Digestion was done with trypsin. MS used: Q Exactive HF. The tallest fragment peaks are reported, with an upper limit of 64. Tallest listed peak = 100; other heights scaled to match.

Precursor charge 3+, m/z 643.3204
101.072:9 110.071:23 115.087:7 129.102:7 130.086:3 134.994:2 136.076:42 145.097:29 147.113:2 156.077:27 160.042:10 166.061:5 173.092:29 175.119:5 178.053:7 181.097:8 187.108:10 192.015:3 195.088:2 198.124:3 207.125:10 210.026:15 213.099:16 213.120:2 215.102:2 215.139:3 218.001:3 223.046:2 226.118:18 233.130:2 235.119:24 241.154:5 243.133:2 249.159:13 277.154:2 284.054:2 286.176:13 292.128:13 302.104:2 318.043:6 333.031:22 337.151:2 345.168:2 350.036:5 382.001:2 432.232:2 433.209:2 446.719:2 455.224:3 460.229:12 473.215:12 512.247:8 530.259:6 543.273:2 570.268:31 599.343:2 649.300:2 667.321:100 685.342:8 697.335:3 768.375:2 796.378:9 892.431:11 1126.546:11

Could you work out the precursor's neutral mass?
The value is 1926.939 Da, the product of (m/z − 1.00728) and 3.

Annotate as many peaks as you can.
667.321 [y6], 136.076 [Imm-Y], 570.268 [y5], 145.097 [a2], 173.092 [b2], 156.077 [y1], 235.119 [int PH], 110.071 [Imm-H], 226.118 [int QP], 213.099 [y2], 249.159 [int IY-CO], 292.128 [int YQ], 286.176 [b3], 460.229 [int PQPH], 473.215 [y4], 892.431 [y8], 1126.546 [y10], 207.125 [int PH-CO], 101.072 [Imm-Q], 685.342 [int PQPHPQ], 512.247 [int PPPYG], 198.124 [int QP-CO], 195.088 [y2-H2O], 277.154 [int IY], 446.719 [y8++]

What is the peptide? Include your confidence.
TAIYQPQPHPQPPPYGH - 99%